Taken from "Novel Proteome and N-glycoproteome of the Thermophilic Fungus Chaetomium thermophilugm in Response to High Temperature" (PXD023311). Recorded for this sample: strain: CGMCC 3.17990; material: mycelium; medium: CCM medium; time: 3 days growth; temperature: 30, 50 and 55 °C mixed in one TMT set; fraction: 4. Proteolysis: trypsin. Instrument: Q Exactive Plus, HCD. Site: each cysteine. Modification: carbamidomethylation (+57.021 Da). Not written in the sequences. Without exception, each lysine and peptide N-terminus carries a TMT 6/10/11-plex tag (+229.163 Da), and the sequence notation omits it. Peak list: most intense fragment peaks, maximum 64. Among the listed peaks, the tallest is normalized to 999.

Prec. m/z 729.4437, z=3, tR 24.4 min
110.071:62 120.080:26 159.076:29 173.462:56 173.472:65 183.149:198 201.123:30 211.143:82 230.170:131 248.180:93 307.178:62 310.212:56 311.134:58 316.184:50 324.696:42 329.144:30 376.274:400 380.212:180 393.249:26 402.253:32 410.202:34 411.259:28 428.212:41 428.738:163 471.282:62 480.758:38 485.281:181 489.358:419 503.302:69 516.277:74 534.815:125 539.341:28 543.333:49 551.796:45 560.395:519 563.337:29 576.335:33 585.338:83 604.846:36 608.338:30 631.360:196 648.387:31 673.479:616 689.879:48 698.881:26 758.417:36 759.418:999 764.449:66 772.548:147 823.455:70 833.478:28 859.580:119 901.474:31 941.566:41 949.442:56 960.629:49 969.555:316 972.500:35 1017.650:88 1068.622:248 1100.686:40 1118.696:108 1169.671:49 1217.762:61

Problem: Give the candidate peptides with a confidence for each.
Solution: TATQQPIVTGTSVIAIK
Confidence: secure, 99%
Other contenders: none

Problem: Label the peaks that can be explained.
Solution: y1 (376.274), y2 (489.358), y3 (560.395), y4 (673.479), y5 (772.548), y6 (859.580), y7 (960.629), y8 (1017.650), y9 (1118.696), y10 (1217.762), b2 (402.253), b3 (503.302), b4 (631.360), b5 (759.418), b7 (969.555), b8 (1068.622), b9 (1169.671), y9-H2O (1100.686), a7 (941.566), int(TG) (159.076), int(PI-CO) (183.149), int(VT) (201.123), int(PI) (211.143), int(PIV) (310.212), int(PIVT) (411.259), whole tag (230.170)

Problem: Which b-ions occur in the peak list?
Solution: b2, b3, b4, b5, b7, b8 and b9.